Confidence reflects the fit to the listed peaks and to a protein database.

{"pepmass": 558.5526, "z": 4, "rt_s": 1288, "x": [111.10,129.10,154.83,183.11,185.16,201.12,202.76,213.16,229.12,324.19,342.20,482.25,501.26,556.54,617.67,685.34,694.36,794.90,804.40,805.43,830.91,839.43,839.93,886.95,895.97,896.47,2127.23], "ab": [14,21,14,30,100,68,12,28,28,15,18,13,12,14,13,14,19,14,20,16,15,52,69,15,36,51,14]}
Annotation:
  839.43 y15++
  895.97 y16++
  213.16 b2+
  342.20 b3+
  129.10 y1-H2O+
  685.34 y12-NH3++
  794.90 y14-H2O++
  830.91 y15-NH3++
  886.95 y16-H2O++
  324.19 b3-H2O+
  805.43 b15-H2O++
  185.16 a2+
  183.11 internal TV-H2O
  201.12 internal TV
  229.12 internal VE
  839.93 y15++ isotope
  896.47 y16++ isotope
Best hit: LVEVIAGYHTSQETVDTIKK [60%]; none of these [40%]
Precursor neutral mass: 2230.181 Da

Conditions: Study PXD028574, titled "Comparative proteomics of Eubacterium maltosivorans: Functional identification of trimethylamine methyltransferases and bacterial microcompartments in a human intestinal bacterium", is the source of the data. Sample: Eubacterium maltosivorans. Eubacterium maltosivorans, a human gut bacterium, was grown on different quaternary amines (carnitine, choline, betaine) and a further condition to identify proteins such as trimethylamine methyltransferases and bacterial microcompartment proteins involved in their degradation. Each condition was done in two biological replicates and analysed by shotgun proteomics. Recorded for this sample: material: cells; medium: basal medium with 2.5 g/L peptone and 2.5 g/L yeast extract; time: late exponential phase. The enzyme used for digestion was trypsin. How were the spectra acquired? On Orbitrap Exploris 480, using HCD.